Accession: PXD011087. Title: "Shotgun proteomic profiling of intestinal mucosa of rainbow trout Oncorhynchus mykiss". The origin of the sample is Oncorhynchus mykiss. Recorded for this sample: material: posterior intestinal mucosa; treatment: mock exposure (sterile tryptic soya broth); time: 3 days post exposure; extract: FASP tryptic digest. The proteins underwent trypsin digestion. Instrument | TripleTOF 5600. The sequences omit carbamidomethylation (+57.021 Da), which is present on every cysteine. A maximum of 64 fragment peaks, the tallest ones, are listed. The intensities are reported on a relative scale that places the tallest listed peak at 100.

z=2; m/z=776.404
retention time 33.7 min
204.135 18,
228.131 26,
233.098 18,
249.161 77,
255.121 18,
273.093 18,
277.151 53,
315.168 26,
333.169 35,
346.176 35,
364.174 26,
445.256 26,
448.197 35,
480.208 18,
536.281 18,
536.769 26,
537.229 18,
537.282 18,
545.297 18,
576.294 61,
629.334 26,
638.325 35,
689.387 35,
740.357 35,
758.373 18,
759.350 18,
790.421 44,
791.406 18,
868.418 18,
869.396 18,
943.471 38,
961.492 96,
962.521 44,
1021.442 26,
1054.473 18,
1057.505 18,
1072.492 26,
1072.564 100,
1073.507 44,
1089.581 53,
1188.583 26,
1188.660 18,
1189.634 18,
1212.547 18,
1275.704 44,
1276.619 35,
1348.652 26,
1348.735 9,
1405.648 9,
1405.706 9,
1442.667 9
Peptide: LYSVQGNTLKDEGK
Reliability: 99%
Other contenders: none found
Modified residues: none
Explained intensity: 47%
Bonds covered: 9 of 13
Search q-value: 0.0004
Fragment matches: y9+ (961.492) | a2+ (249.161) | y5+ (576.294) | b2+ (277.151) | y7+ (790.421) | y9-H2O+ (943.471) | y3+ (333.169) | b3-H2O+ (346.176) | y4+ (448.197) | y12++ (638.325) | y6+ (689.387) | int(VQ) (228.131) | y3-H2O+ (315.168) | y10-NH3++ (536.769) | y12-H2O++ (629.334) | b12+ (1348.652) | y2+ (204.135) | y10-H2O++ (536.281) | b13+ (1405.706)